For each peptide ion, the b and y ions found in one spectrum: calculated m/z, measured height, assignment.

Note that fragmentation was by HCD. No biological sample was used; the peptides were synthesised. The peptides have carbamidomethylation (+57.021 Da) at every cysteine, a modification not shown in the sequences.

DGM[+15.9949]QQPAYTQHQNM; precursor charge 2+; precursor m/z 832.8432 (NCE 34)
• (150.058, 4) = y1
• (320.091, 63) = b3
• (392.160, 7) = y3
• (448.150, 37) = b4
• (529.219, 59) = y4
• (576.208, 22) = b5
• (609.272, 7) = y10++
• (657.277, 9) = y5
• (758.318, 23) = b13++
• (758.325, 23) = y6
• (921.388, 17) = y7
• (992.425, 8) = y8
• (1089.478, 100) = y9

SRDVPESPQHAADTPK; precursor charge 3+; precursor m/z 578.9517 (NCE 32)
• (147.113, 14) = y1
• (244.140, 4) = b2
• (244.166, 63) = y2
• (278.148, 11) = b5++
• (342.669, 4) = b6++
• (345.213, 45) = y3
• (359.167, 13) = b3
• (370.190, 38) = y7++
• (386.185, 17) = b7++
• (434.220, 8) = y8++
• (434.712, 7) = b8++
• (458.236, 39) = b4
• (460.240, 5) = y4
• (482.746, 61) = y9++
• (498.741, 4) = b9++
• (526.262, 59) = y10++
• (531.277, 24) = y5
• (555.289, 3) = b5
• (567.270, 61) = b10++
• (602.314, 56) = y6
• (602.789, 34) = b11++
• (638.307, 17) = b12++
• (639.310, 17) = y12++
• (684.331, 83) = b6
• (688.844, 3) = y13++
• (695.821, 100) = b13++
• (739.373, 59) = y7
• (746.345, 36) = b14++
• (746.357, 36) = y14++
• (771.363, 91) = b7
• (794.871, 2) = b15++
• (867.432, 9) = y8
• (868.416, 5) = b8
• (964.485, 16) = y9
• (996.474, 51) = b9
• (1051.517, 3) = y10
• (1180.559, 1) = y11

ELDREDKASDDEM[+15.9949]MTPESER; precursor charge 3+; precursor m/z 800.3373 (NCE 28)
• (175.119, 11) = y1
• (304.162, 4) = y2
• (309.148, 6) = y5++
• (391.194, 10) = y3
• (479.235, 7) = b8++
• (498.710, 6) = y8++
• (520.236, 5) = y4
• (522.751, 9) = b9++
• (580.265, 16) = b10++
• (617.289, 100) = y5
• (637.778, 38) = b11++
• (643.305, 5) = b5
• (702.300, 13) = b12++
• (718.337, 38) = y6
• (758.332, 19) = b6
• (775.817, 8) = b13++
• (821.340, 5) = y14++
• (841.338, 9) = b14++
• (849.377, 33) = y7
• (886.427, 8) = b7
• (891.861, 14) = b15++
• (957.464, 6) = b8
• (996.412, 16) = y8
• (1125.455, 11) = y9
• (1240.482, 8) = y10

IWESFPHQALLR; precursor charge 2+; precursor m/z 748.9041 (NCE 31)
• (175.119, 11) = y1
• (288.203, 3) = y2
• (300.171, 32) = b2
• (369.224, 4) = y6++
• (401.287, 2) = y3
• (417.751, 14) = y7++
• (429.213, 8) = b3
• (472.324, 7) = y4
• (491.285, 3) = y8++
• (516.245, 6) = b4
• (534.801, 7) = y9++
• (599.322, 8) = y10++
• (600.383, 8) = y5
• (663.314, 1) = b5
• (692.362, 19) = y11++
• (737.442, 8) = y6
• (834.494, 100) = y7
• (897.425, 2) = b7
• (981.563, 15) = y8
• (1025.484, 2) = b8
• (1068.595, 31) = y9
• (1096.521, 1) = b9
• (1197.637, 42) = y10
• (1209.605, 2) = b10
• (1383.717, 3) = y11

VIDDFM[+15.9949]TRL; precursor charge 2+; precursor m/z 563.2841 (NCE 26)
• (132.102, 1) = y1
• (213.160, 19) = b2
• (288.203, 1) = y2
• (328.187, 3) = b3
• (389.251, 2) = y3
• (443.214, 2) = b4
• (497.737, 1) = b8++
• (513.750, 4) = y8++
• (536.286, 4) = y4
• (683.354, 7) = y5
• (798.381, 11) = y6
• (913.408, 100) = y7
• (1026.492, 10) = y8

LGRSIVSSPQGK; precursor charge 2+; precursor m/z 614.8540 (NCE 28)
• (147.113, 50) = y1
• (204.134, 78) = y2
• (327.214, 11) = b3
• (332.193, 10) = y3
• (414.246, 6) = b4
• (429.246, 80) = y4
• (513.291, 9) = b10++
• (516.278, 21) = y5
• (527.330, 10) = b5
• (541.801, 13) = b11++
• (558.312, 5) = y11++
• (603.310, 47) = y6
• (626.398, 46) = b6
• (702.378, 14) = y7
• (713.430, 30) = b7
• (800.462, 100) = b8
• (902.494, 12) = y9
• (1025.574, 77) = b10
• (1082.595, 26) = b11

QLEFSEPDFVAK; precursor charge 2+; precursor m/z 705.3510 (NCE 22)
• (147.113, 8) = y1
• (218.150, 24) = y2
• (242.150, 55) = b2
• (317.218, 9) = y3
• (338.687, 1) = y6++
• (371.193, 33) = b3
• (403.208, 1) = y7++
• (446.724, 1) = y8++
• (464.287, 9) = y4
• (518.261, 10) = b4
• (520.258, 17) = y9++
• (579.314, 2) = y5
• (584.780, 5) = y10++
• (605.293, 4) = b5
• (641.322, 2) = y11++
• (676.366, 100) = y6
• (734.336, 5) = b6
• (805.409, 25) = y7
• (892.441, 52) = y8
• (946.415, 1) = b8
• (1039.510, 31) = y9
• (1093.484, 1) = b9
• (1168.552, 33) = y10
• (1192.552, 1) = b10
• (1263.589, 1) = b11
• (1281.636, 2) = y11

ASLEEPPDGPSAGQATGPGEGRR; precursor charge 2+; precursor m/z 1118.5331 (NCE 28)
• (175.119, 2) = y1
• (388.242, 3) = y3
• (401.203, 1) = b4
• (530.246, 1) = b5
• (627.298, 1) = b6
• (670.837, 1) = y14++
• (699.348, 100) = y15++
• (756.861, 1) = y16++
• (805.388, 1) = y17++
• (839.378, 1) = b8
• (853.914, 39) = y18++
• (896.400, 1) = b9
• (918.435, 6) = y19++
• (982.956, 1) = y20++
• (1397.688, 5) = y15

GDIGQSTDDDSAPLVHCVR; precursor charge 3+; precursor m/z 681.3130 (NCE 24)
• (173.056, 1) = b2
• (175.119, 4) = y1
• (274.187, 1) = y2
• (286.140, 13) = b3
• (286.142, 13) = y4++
• (343.161, 7) = b4
• (434.218, 5) = y3
• (440.745, 14) = y7++
• (471.220, 9) = b5
• (476.263, 1) = y8++
• (519.779, 5) = y9++
• (558.252, 3) = b6
• (571.277, 18) = y4
• (577.293, 7) = y10++
• (634.806, 7) = y11++
• (659.299, 2) = b7
• (670.345, 6) = y5
• (692.320, 18) = y12++
• (742.844, 34) = y13++
• (786.360, 96) = y14++
• (850.389, 18) = y15++
• (878.900, 100) = y16++
• (880.482, 26) = y7
• (935.442, 5) = y17++
• (1038.551, 4) = y9
• (1153.578, 1) = y10

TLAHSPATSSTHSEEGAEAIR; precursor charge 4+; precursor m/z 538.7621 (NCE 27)
• (175.119, 18) = y1
• (180.124, 3) = y3++
• (215.139, 32) = b2
• (244.645, 3) = y4++
• (255.637, 3) = b5++
• (280.164, 8) = y5++
• (288.203, 12) = y2
• (304.164, 10) = b6++
• (308.674, 3) = y6++
• (339.682, 12) = b7++
• (359.240, 50) = y3
• (390.206, 15) = b8++
• (423.235, 9) = b4
• (433.722, 5) = b9++
• (458.548, 4) = y13+++
• (469.888, 3) = b14+++
• (481.233, 2) = y9++
• (488.283, 59) = y4
• (510.267, 20) = b5
• (512.902, 5) = b15+++
• (531.909, 4) = b16+++
• (548.260, 9) = y16+++
• (549.762, 14) = y10++
• (559.320, 11) = y5
• (596.291, 4) = b12++
• (600.286, 10) = y11++
• (607.320, 3) = b6
• (616.341, 21) = y6
• (622.957, 8) = y18+++
• (643.802, 42) = y12++
• (646.636, 62) = y19+++
• (678.357, 42) = b7
• (684.331, 20) = y20+++
• (687.318, 100) = y13++
• (704.329, 12) = b14++
• (737.842, 78) = y14++
• (745.384, 13) = y7
• (768.850, 15) = b15++
• (773.361, 13) = y15++
• (797.361, 51) = b16++
• (821.887, 27) = y16++
• (832.879, 21) = b17++
• (865.403, 23) = y17++
• (874.427, 7) = y8
• (961.458, 15) = y9